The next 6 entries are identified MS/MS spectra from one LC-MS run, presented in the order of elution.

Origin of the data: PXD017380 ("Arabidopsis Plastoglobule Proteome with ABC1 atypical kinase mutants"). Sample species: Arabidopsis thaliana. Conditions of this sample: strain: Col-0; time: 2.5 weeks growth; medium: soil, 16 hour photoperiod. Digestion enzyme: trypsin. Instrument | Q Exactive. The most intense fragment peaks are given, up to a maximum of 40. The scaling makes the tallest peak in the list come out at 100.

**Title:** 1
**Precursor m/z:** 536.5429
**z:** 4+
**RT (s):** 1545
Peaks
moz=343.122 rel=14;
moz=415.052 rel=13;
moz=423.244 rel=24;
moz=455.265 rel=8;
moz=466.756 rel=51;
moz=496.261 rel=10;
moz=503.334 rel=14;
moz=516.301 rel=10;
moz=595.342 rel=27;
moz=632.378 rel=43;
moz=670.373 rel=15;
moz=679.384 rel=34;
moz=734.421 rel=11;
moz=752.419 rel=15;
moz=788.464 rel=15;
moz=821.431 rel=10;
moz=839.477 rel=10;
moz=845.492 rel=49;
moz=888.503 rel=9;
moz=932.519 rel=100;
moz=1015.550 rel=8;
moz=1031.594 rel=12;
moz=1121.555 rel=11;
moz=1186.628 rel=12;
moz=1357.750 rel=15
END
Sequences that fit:
1. DGTSPTVKPAASVSGGVETVKR (good)
Fragment assignments: y4 = 503.33, y5 = 632.38, y7 = 788.46, y8 = 845.49, y8(2+) = 423.24, y9 = 932.52, y9(2+) = 466.76, y10 = 1031.59, y10(2+) = 516.30, y12(2+) = 595.34, y14 = 1357.75, y14(2+) = 679.38, y14-H2O(2+) = 670.37, y15-H2O(2+) = 734.42, b4-H2O = 343.12

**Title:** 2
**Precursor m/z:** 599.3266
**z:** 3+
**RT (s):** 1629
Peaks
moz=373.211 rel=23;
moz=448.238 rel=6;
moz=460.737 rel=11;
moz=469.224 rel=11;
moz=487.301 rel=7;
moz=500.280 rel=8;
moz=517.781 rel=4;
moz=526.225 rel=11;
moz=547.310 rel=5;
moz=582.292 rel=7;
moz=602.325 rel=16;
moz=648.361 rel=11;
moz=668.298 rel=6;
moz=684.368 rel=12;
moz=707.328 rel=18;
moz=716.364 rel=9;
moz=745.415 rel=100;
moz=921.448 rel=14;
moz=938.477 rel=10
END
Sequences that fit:
1. QNKVPQENIPTVTAEK (good)
Fragment assignments: y5 = 547.31, y6 = 648.36, y7 = 745.42, y7(2+) = 373.21, b8 = 938.48, b8-NH3 = 921.45, b8-H2O(2+) = 460.74, internal-PQENI = 582.29

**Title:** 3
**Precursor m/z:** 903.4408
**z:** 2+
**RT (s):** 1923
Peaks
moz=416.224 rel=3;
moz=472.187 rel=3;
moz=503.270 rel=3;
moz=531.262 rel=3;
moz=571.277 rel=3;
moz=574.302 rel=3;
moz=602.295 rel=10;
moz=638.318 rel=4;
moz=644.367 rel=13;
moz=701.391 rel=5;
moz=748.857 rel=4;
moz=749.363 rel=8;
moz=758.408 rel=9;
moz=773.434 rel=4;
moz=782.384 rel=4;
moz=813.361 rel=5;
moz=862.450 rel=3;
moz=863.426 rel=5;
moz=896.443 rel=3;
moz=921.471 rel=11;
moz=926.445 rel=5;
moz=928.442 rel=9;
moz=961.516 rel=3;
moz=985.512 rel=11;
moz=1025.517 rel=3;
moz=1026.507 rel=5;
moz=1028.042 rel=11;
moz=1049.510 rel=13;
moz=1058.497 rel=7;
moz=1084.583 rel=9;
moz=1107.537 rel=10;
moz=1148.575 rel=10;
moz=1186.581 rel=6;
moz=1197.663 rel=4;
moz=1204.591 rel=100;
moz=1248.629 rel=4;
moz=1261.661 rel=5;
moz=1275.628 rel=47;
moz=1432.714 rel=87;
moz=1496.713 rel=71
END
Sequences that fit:
1. WSTGVAPGEYGGPPTTTK (good)
Fragment assignments: y6 = 644.37, y7 = 701.39, y8 = 758.41, y9 = 921.47, y11 = 1107.54, y12 = 1204.59, y13 = 1275.63, y13(2+) = 638.32, b5 = 531.26, b6 = 602.30, y12-H2O = 1186.58, a6 = 574.30

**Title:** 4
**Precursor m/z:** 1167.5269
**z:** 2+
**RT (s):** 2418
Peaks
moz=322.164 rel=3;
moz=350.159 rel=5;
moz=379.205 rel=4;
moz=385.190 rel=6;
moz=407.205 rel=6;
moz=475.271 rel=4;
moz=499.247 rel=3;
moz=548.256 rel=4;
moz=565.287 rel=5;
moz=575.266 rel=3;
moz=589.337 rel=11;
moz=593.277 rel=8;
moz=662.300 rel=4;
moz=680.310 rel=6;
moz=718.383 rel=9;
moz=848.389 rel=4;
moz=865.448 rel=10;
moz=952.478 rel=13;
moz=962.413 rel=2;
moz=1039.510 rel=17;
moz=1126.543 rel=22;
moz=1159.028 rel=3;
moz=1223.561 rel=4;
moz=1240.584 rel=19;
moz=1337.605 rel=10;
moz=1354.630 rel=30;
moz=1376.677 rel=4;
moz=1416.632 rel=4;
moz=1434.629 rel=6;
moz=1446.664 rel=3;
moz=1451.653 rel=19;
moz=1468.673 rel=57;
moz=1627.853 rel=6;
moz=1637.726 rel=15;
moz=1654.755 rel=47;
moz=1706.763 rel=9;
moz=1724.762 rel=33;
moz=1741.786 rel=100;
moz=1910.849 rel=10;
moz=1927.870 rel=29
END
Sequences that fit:
1. SGVYWSWNNNSSSFENQLSK (firm)
Fragment assignments: y5 = 589.34, y6 = 718.38, y7 = 865.45, y8 = 952.48, y9 = 1039.51, y10 = 1126.54, y11 = 1240.58, y12 = 1354.63, y13 = 1468.67, y14 = 1654.76, y15 = 1741.79, y16 = 1927.87, b5 = 593.28, b6 = 680.31, y11-NH3 = 1223.56, y12-NH3 = 1337.61, y13-NH3 = 1451.65, y14-NH3 = 1637.73, y15-NH3 = 1724.76, y16-NH3 = 1910.85, b5-H2O = 575.27, b6-H2O = 662.30, b8-H2O = 962.41, precursor-NH3(2+) = 1159.03

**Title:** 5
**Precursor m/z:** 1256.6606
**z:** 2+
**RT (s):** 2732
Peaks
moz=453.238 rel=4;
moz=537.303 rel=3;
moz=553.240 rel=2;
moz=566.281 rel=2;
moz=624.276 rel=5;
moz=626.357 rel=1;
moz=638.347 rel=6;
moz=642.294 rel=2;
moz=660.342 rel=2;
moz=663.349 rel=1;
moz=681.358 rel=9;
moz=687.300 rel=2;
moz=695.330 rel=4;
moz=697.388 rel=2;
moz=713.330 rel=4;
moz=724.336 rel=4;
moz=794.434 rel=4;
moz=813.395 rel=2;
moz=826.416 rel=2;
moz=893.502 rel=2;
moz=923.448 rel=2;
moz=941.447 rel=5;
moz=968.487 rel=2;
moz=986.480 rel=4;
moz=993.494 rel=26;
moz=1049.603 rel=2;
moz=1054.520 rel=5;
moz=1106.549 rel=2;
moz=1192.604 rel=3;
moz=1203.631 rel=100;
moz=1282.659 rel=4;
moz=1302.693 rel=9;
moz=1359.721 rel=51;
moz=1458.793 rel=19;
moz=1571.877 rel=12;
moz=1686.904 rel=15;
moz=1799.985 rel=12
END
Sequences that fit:
1. EMPVGGAALDLVGVPLPEETFTAAK (good)
Fragment assignments: y5 = 537.30, y6 = 638.35, y9 = 993.49, y11 = 1203.63, y12 = 1302.69, y13 = 1359.72, y14 = 1458.79, y15 = 1571.88, y16 = 1686.90, y17 = 1799.99, b7 = 642.29, b8 = 713.33, b9 = 826.42, b10 = 941.45, b11 = 1054.52, b6-H2O = 553.24, b13-H2O = 1192.60, internal-PLPEE = 566.28

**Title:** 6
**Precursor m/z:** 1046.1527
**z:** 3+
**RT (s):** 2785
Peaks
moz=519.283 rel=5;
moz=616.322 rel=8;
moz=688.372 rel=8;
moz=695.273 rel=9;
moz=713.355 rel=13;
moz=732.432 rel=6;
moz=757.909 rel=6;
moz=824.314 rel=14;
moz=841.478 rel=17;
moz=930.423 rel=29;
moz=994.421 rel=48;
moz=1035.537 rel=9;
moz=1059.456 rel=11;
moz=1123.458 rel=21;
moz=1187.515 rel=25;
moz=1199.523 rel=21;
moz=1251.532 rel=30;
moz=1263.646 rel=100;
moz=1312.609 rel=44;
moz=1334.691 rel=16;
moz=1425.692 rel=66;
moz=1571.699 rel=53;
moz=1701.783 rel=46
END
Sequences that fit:
1. EADTSASTGHELLLFEALQEGLEEEM[+15.9949]DR (good)
Fragment assignments: y5 = 695.27, y6 = 824.31, y8 = 994.42, y9 = 1123.46, y10 = 1251.53, b12 = 1199.52, b13 = 1312.61, b14 = 1425.69, b14(2+) = 713.36, b16 = 1701.78, y8-CH4SO = 930.42